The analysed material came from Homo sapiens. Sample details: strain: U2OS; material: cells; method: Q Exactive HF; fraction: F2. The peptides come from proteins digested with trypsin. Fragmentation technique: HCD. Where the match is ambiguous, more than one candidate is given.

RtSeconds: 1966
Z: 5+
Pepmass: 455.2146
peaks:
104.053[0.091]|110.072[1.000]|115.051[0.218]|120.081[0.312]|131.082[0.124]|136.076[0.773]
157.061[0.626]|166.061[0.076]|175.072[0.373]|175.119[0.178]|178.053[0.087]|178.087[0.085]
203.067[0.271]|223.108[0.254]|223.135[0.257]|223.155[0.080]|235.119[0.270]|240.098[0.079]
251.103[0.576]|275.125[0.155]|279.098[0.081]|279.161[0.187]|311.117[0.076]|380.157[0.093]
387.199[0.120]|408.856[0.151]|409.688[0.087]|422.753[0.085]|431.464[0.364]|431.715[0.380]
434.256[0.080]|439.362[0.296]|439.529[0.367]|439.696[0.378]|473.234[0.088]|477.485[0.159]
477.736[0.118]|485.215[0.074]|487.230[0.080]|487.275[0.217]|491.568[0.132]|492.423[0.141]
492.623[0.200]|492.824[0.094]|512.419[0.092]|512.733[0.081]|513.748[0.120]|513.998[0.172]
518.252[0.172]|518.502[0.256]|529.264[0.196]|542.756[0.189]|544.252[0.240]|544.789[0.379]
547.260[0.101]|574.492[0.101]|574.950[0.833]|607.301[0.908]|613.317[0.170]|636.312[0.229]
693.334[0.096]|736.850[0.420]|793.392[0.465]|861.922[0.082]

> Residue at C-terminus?
Residue: arginine (R).

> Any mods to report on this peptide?
Yep: carbamidomethylation on C9.

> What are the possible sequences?
SDYSPHISC(cam)HDELLRGTER
Est. probability: 99%
Next best: none close

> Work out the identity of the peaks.
110.07 [immonium H]; 136.08 [immonium Y]; 175.07 [a2]; 175.12 [y1]; 203.07 [b2]; 223.11 [y4-NH3 2+]; 235.12 [int PH]; 251.10 [int YS]; 279.10 [int DY]; 387.20 [y3-H2O]; 422.75 [y7 2+]; 485.22 [int YSPH]; 487.28 [y8 2+]; 491.57 [y12 3+]; 529.26 [y13 3+]; 544.79 [y9 2+]; 574.95 [y14 3+]; 607.30 [y15 3+]; 613.32 [y10 2+]; 636.31 [y16 3+]; 693.33 [y11 2+]; 736.85 [y12 2+]; 793.39 [y13 2+]; 861.92 [y14 2+]

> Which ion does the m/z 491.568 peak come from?
At m/z 491.568 the ion is y12 3+, which denotes the last 12 residues (SCHDELLRGTER), charge 3+.

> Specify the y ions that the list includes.
y1, y7, y8, y9, y10, y11, y12, y13, y14, y15 and y16.